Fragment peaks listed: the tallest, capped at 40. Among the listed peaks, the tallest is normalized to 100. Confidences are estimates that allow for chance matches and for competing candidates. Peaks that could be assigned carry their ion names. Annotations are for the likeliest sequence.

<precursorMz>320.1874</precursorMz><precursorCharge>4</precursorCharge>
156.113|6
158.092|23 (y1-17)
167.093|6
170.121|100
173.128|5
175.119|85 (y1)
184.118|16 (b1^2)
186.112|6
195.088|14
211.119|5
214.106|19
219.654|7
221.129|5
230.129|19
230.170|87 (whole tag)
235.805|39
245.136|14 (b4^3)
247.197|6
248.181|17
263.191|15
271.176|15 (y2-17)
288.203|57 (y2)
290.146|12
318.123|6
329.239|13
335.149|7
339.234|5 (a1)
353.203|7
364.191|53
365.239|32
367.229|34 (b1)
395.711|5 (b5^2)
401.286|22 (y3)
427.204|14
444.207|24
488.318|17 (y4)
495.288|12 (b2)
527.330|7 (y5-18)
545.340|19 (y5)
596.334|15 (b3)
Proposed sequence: (tmt)-HQTHGSLLR [near certain]
Modifications: a TMT 6/10/11-plex tag on the N-terminus
Chemical formula: C52[13C]4H93N18[15N]O15
Monoisotopic mass: 1276.7203 Da
Precursor mass error: +0.1 ppm
Intensity explained: 50%
Bond coverage: 8 of 8
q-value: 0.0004
Taxon: Homo sapiens
Precursor neutral mass: 1276.720 Da
Order taken from the database: none

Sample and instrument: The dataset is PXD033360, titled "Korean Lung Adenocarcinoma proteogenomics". Sample from Homo sapiens. Conditions of this sample: material: lung tissue; clinical group: never-smoker lung adenocarcinoma without EGFR or ALK alteration; extract: tryptic peptides, high-pH reversed-phase fraction, global proteome; fraction: 17. Protease: trypsin. Measured on Q Exactive (HCD).